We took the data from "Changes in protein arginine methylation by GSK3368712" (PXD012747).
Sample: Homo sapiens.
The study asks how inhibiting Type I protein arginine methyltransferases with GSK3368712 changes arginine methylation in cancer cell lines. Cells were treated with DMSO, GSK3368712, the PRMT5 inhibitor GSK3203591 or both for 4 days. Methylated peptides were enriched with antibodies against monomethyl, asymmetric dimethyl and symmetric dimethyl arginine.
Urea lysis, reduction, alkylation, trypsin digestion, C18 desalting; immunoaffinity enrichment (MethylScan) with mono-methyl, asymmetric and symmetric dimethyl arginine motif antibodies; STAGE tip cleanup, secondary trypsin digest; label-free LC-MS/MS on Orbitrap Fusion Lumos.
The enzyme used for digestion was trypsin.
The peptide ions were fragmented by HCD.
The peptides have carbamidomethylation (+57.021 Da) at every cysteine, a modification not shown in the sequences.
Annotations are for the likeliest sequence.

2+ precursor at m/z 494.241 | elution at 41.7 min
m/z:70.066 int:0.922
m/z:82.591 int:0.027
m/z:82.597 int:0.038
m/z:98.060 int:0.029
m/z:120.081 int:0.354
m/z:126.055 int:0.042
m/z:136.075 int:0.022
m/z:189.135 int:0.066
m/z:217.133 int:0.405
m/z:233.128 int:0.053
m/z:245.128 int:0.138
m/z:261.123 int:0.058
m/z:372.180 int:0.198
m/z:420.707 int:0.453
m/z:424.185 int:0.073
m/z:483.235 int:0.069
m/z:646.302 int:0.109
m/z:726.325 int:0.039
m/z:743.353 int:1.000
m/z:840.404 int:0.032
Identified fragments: y5 743.353, imm(P) 70.066, y6++ 420.707, a2 217.133, imm(F) 120.081, y5++ 372.180, b2 245.128, y4 646.302, internal PYY 424.185, y3 483.235, y1 189.135, internal PY 261.123, internal PY-CO 233.128, y5-NH3 726.325, y6 840.404, imm(Y) 136.075
Candidates, best first:
  FPPYYMR[+14.0157]: 0.99
Residues whose order the peaks leave open: Y5-M6